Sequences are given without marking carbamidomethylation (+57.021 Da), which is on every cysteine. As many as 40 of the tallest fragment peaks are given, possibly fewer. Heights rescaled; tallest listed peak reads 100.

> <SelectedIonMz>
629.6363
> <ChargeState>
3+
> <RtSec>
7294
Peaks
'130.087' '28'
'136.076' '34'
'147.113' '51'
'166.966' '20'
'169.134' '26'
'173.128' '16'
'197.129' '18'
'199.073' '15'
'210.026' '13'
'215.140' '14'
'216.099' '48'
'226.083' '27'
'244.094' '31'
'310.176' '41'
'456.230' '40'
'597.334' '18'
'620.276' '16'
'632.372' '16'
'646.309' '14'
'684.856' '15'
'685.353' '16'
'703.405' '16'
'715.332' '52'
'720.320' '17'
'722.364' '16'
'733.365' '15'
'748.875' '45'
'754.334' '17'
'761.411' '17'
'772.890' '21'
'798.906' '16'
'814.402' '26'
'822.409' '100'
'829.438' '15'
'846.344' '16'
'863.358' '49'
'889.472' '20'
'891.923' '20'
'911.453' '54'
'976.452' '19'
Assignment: NEFSGRGDIPVFQ(deam)EYK
ID confidence: very likely, 95%
Modified residues: deamidation on Q13
Chemical formula: C85H123N21O28
Share of listed intensity explained: 66%
Bonds covered: 8 of 15
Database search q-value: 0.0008
From protein: Cytochrome P450 2E1 (Cyp2e1, Q05421)
Neutral mass: 1885.887 Da
Labelled peaks:
ion	m/z
y14(2+)	822.41
y7	911.45
y5	715.33
y1	147.11
b8	863.36
a2	216.10
y13(2+)	748.88
y2	310.18
y7(2+)	456.23
Y immonium	136.08
b2	244.09
y1-NH3	130.09
b2-H2O	226.08
y6	814.40
int. PV-CO	169.13
b9	976.45
int. PV	197.13
b8-NH3	846.34

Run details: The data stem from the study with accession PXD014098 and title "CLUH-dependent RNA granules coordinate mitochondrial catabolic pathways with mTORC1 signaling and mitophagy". Source species: Mus musculus. Experimental condition: material: primary hepatocytes; genotype: liver-specific Cluh knockout. Enzyme: trypsin. Which instrument and fragmentation? Q Exactive and HCD.